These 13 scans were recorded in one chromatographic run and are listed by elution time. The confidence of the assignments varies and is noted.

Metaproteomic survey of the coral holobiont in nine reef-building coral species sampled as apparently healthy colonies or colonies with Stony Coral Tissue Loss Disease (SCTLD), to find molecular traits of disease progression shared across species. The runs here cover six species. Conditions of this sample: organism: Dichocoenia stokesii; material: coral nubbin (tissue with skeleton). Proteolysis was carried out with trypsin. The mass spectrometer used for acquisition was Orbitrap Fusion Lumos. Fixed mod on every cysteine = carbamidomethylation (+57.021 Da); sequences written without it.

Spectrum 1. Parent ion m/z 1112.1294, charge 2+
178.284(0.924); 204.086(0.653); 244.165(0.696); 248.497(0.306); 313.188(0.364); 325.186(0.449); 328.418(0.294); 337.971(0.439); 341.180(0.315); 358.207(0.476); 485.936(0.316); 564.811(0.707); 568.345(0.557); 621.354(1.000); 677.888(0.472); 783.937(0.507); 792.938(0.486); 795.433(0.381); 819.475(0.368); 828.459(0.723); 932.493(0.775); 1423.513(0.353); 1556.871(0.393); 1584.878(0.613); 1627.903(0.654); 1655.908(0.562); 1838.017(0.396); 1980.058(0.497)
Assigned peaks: 244.17 [y2 +PK], 358.21 [y3 +N], 568.35 [y5 +PL], 795.43 [b7], 932.49 [b8 +H], 564.81 [b10^2+ +PV], 621.35 [b11^2+ +L], 677.89 [b12^2+ +L], 1584.88 [b14 +TE], 792.94 [b14^2+], 1655.91 [b15 +A], 828.46 [b15^2+], 341.18 [y3-17], 783.94 [b14-18^2+], 1556.87 [a14], 1627.90 [a15], 325.19 [internal PLN]
Potential peptides: {"LRVAPEEHPVLLTEAPLNPK": "90%"}

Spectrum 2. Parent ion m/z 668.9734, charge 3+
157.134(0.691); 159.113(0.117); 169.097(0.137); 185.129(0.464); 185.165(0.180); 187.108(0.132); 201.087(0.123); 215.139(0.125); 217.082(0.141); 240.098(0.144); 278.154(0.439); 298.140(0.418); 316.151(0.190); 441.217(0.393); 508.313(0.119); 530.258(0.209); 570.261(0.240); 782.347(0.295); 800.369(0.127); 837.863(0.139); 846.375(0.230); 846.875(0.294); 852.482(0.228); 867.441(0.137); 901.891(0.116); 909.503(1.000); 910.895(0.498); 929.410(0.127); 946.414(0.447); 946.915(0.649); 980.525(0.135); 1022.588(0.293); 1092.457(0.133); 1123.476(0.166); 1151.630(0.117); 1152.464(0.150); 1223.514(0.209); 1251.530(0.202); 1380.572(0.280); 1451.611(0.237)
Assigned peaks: 441.22 [y3 +FM[Oxidation]K], 570.26 [y4 +E], 782.35 [y12^2+], 846.38 [y13^2+ +Q], 910.90 [y14^2+ +E], 946.41 [y15^2+ +A], 185.13 [b2 +LA], 837.86 [y13-17^2+], 901.89 [y14-18^2+], 157.13 [a2], 846.88 [y13^2+ M+1], 946.92 [y15^2+ M+1]
Potential peptides: {"LAEQAERYE[Methyl]EMAEFM[Oxidation]K": "10%", "LAEQAERYEE[Methyl]MAEFM[Oxidation]K": "10%", "LAEQAE[Methyl]RYEEMAEFM[Oxidation]K": "10%", "LAEQAER[Methyl]YEEMAEFM[Oxidation]K": "5%", "other": "65%"}
The peaks do not settle the modification site.

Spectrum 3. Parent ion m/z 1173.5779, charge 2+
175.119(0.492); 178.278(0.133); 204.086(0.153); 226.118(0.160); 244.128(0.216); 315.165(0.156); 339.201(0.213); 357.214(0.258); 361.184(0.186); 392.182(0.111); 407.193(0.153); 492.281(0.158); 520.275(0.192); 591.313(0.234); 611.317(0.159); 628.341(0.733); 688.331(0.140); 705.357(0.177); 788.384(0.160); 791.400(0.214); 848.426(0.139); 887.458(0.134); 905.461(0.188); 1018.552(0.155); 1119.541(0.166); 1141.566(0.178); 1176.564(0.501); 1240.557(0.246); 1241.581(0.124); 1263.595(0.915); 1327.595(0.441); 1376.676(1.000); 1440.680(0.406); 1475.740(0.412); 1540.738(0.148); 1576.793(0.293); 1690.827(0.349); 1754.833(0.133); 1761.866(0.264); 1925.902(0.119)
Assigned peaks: 175.12 [y1 +R], 1240.56 [y12], 1327.60 [y13 +S], 1440.68 [y14 +L], 1754.83 [y17 +NTV], 244.13 [b2 +KD], 357.21 [b3 +L], 520.28 [b4 +Y], 591.31 [b5 +A], 705.36 [b6 +N], 905.46 [b8 +TV], 1018.55 [b9 +L], 226.12 [b2-18], 339.20 [b3-18], 688.33 [b6-17], 788.38 [b7-18], 887.46 [b8-18], 492.28 [a4], 315.17 [internal NTV], 392.18 [internal DLY]
Potential peptides: {"KDLYANTVLSGGSTMYPGISDR via the M+1 peak": "90%"}

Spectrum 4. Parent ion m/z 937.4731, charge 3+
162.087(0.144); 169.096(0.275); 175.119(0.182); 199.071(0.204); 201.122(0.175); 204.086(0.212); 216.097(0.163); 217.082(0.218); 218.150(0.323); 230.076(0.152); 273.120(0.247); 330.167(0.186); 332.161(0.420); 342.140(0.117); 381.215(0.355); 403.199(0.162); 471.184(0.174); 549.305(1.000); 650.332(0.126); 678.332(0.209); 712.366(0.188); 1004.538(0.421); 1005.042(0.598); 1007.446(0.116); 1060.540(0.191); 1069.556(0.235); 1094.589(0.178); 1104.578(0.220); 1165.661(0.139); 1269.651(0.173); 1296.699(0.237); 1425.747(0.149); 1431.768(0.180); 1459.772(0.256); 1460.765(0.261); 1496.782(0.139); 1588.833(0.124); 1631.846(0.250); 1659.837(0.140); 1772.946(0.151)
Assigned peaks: 218.15 [y2 +AK], 381.22 [y3 +Y], 549.31 [y5 +PA], 712.37 [y6 +Y], 1004.54 [y18^2+], 1104.58 [y20^2+ +AE], 273.12 [b3 +SGQ], 201.12 [y2-17], 1060.54 [y19-17^2+], 342.14 [b4-18], 471.18 [b5-18], 1431.77 [b14-18], 330.17 [internal SEL], 332.16 [internal YPA], 403.20 [internal PAYA], 1005.04 [y18^2+ M+1]
Potential peptides: {"SGQSELAEPIAIRPTSETVMYPAYAK via the M+1 peak": "90%"}

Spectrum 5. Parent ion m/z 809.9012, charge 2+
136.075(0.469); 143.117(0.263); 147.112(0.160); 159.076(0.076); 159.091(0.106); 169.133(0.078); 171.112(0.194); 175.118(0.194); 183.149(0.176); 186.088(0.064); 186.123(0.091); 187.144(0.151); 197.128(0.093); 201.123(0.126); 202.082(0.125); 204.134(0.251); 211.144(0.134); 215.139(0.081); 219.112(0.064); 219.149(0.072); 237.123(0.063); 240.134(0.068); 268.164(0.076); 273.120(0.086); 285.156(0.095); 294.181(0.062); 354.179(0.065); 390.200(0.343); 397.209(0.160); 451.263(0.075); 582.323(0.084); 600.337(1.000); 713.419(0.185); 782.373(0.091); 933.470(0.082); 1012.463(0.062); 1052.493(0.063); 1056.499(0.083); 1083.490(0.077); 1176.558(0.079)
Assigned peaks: 147.11 [y1 +K], 294.18 [y2 +F], 933.47 [y7], 159.08 [b2 +AS], 136.08 [imm(Y)]
Potential peptides: {"ASEGGANVFEVTYFK": "55%", "LGPEVASLAMDSLCR": "15%", "other": "30%"}
More than one peptide fits the precursor and some of the fragments.

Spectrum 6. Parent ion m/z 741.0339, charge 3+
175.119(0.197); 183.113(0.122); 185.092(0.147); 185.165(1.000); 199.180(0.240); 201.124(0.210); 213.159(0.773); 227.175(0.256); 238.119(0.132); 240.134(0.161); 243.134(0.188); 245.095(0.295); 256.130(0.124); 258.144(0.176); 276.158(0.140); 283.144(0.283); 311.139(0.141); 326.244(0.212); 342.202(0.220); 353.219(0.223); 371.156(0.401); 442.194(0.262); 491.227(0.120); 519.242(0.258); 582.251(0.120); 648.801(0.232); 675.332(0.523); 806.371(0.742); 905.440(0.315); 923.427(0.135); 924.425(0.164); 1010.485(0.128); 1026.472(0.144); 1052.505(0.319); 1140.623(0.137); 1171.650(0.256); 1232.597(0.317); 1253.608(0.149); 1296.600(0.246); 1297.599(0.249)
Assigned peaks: none made
Potential peptides: not identified

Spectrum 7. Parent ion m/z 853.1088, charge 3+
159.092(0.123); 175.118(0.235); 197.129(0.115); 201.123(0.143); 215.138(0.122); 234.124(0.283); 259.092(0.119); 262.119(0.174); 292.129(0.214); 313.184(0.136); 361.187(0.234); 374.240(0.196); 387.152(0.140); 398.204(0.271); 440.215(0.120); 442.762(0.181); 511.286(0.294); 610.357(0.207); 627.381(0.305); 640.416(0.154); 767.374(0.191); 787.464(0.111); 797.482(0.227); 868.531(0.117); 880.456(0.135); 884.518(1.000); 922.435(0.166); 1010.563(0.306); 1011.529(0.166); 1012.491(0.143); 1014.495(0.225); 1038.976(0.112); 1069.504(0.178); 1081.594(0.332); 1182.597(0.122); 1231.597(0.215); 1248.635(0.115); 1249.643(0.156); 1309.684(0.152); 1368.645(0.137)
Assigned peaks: 374.24 [y3 +VQK], 787.46 [y7], 884.52 [y8 +P], 442.76 [y8^2+], 313.18 [b3 +IAQ], 767.37 [b6 +QYY], 880.46 [b7 +L], 387.15 [internal QEE], 398.20 [internal PTAQ], 440.22 [internal YYL], 511.29 [internal PTAQL], 610.36 [internal PTAQLV]
Potential peptides: {"IAQQYYLMYQEEIPTAQLVQK": "90%"}

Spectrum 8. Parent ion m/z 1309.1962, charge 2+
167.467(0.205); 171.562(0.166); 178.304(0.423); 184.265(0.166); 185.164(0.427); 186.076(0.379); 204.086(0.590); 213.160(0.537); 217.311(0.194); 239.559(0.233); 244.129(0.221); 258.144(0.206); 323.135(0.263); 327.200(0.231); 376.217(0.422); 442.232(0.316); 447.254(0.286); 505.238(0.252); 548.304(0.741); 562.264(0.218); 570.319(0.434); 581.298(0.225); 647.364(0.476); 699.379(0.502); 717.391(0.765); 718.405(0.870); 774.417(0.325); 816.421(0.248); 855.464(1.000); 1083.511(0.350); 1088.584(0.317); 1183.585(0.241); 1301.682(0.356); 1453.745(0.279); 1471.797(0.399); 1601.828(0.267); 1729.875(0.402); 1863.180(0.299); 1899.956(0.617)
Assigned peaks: 376.22 [y3 +TQK], 447.25 [y4 +A], 548.30 [y5 +T], 647.36 [y6 +V], 718.41 [y7 +A], 855.46 [y8 +H], 1301.68 [y12], 1471.80 [y14 +GL], 1729.88 [y16 +EE], 1899.96 [y18 +GI], 213.16 [b2 +VL], 327.20 [b3 +N], 442.23 [b4 +D], 570.32 [b5 +K], 717.39 [b6 +F], 774.42 [b7 +G], 258.14 [y2-17], 699.38 [b6-18], 185.16 [a2], 244.13 [internal DK], 505.24 [internal NDKF]
Potential peptides: {"VLNDKFGIEEGLMTTIHAVTATQK via the M+1 peak": "99%"}

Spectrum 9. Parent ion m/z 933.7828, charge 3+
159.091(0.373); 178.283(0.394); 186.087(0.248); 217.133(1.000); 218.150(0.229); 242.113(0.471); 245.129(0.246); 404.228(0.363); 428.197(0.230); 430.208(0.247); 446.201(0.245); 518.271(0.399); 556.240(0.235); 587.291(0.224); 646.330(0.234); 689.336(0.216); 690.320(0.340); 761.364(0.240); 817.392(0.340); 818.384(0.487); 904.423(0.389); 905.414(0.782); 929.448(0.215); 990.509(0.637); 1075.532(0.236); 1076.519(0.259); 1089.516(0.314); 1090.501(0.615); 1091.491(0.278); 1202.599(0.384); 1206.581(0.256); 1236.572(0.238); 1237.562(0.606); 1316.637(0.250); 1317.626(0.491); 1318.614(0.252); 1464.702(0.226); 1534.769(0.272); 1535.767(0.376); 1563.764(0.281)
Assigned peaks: 218.15 [y2 +AK], 404.23 [y3 +W], 518.27 [y4 +N], 689.34 [y6 +GN], 817.39 [y8 +GA], 904.42 [y9 +S], 1089.52 [y11 +GQ], 1236.57 [y12 +F], 905.41 [y17^2+], 242.11 [b3 +SGP], 446.20 [b5 +FG], 990.51 [b9], 1202.60 [b11 +PD], 1317.63 [b12 +N[Deamidated]], 1464.70 [b13 +F], 1563.76 [b14 +V], 1318.61 [y13-17], 428.20 [b5-18], 556.24 [b6-18], 1535.77 [a14], 186.09 [internal GQ], 217.13 [internal PF-28], 245.13 [internal PF], 430.21 [internal PFGQ], 159.09 [imm(W)]
Potential peptides: {"SGPFGQLFRPDN[Deamidated]FVFGQSGAGNNWAK": "45%", "SGPFGQIFRPDN[Deamidated]FVFGQSGAGNNWAK": "45%", "SGPFGQLFRPDNFVFGQSGAGN[Deamidated]NWAK": "5%"}

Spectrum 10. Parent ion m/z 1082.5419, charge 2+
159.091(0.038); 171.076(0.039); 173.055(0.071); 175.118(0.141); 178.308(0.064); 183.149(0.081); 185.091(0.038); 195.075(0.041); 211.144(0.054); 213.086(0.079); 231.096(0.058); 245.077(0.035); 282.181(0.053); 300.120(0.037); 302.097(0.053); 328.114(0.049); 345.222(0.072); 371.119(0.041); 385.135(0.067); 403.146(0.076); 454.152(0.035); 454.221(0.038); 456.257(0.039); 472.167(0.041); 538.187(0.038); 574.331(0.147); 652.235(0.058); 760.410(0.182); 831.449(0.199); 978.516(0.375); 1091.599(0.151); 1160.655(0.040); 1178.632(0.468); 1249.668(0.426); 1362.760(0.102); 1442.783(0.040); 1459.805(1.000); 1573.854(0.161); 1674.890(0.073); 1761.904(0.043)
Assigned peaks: 175.12 [y1 +R], 345.22 [y3 +GL], 574.33 [y5 +TQ], 760.41 [y6 +W], 831.45 [y7 +A], 978.52 [y8 +F], 1091.60 [y9 +I], 1178.63 [y10 +S], 1249.67 [y11 +A], 1362.76 [y12 +I], 1459.81 [y13 +P], 1573.85 [y14 +N], 1674.89 [y15 +T], 1761.90 [y16 +S], 173.06 [b2 +GN[Deamidated]], 302.10 [b3 +E], 403.15 [b4 +T], 456.26 [y4-17], 1442.78 [y13-17], 385.14 [b4-18], 472.17 [b5-18], 183.15 [internal PI-28], 211.14 [internal PI], 213.09 [internal ET-18], 231.10 [internal ET], 245.08 [internal N[Deamidated]E], 282.18 [internal PIA], 159.09 [imm(W)]
Potential peptides: {"GN[Deamidated]ETSTNPIASIFAWTQGLR": "98%"}

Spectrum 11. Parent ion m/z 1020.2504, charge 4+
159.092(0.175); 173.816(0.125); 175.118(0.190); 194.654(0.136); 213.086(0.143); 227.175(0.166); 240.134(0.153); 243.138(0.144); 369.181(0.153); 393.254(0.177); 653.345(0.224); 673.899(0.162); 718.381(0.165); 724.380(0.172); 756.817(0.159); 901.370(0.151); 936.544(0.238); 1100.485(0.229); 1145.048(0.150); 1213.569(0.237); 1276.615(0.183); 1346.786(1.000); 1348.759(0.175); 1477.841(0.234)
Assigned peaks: 175.12 [y1 +R], 653.35 [y5], 724.38 [y6 +A], 936.54 [y8 +VL], 1346.79 [y12], 673.90 [y12^2+], 1477.84 [y13 +M], 1100.49 [b11], 1213.57 [b12 +L], 240.13 [b2-18], 369.18 [b3-18]
Potential peptides: {"KEEDIGAGDQGLMFGYATDETEELMPLTVVLAHNLNR via the M+1 peak": "60%", "other": "40%"}

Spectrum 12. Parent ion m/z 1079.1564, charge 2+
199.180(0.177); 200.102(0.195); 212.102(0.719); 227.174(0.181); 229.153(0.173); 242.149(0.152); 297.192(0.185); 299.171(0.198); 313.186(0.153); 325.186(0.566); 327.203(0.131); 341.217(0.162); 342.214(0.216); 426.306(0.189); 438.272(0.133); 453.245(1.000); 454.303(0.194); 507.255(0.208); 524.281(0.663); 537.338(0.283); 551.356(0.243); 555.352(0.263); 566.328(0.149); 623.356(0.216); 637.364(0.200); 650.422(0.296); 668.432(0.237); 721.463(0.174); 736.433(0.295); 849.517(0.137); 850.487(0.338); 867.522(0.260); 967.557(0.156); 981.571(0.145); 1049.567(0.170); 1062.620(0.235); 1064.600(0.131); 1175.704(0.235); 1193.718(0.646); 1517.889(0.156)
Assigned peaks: 229.15 [y2 +LP], 227.17 [b2 +LL], 454.30 [b5 +AGV], 555.35 [b6 +T], 668.43 [b7 +I], 867.52 [b9 +AQ], 981.57 [b11 +GG], 1193.72 [b13 +VL], 1517.89 [b16 +PNI], 537.34 [b6-18], 650.42 [b7-18], 721.46 [b8-18], 849.52 [b9-18], 850.49 [b9-17], 1062.62 [b12-18], 1175.70 [b13-18], 199.18 [a2], 426.31 [a5], 242.15 [internal LAG], 299.17 [internal QAV], 313.19 [internal IAQ], 325.19 [internal LPN], 327.20 [internal GGVL], 341.22 [internal LAGV], 438.27 [internal LPNI], 453.25 [internal PNIQ], 524.28 [internal PNIQA]
Potential peptides: {"LLAGVTIAQGGVLPNIQAVLLP": "90%"}

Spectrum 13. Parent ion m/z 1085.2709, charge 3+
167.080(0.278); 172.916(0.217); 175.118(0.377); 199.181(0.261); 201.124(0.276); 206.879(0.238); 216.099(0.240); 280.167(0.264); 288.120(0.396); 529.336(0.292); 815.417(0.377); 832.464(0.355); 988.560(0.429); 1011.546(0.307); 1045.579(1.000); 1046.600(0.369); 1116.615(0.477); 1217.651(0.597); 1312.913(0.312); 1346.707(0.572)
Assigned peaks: 175.12 [y1 +R], 529.34 [y4 +LIQ], 832.46 [y7 +MTA], 988.56 [y9 +GV], 1045.58 [y10 +G], 1116.62 [y11 +A], 1217.65 [y12 +T], 1346.71 [y13 +E], 288.12 [b3 +SEA], 815.42 [b8], 201.12 [internal LS]
Potential peptides: {"SEAVSDLLLLDVAPLSLGIETAGGVMTALIQR via the M+1 peak": "90%"}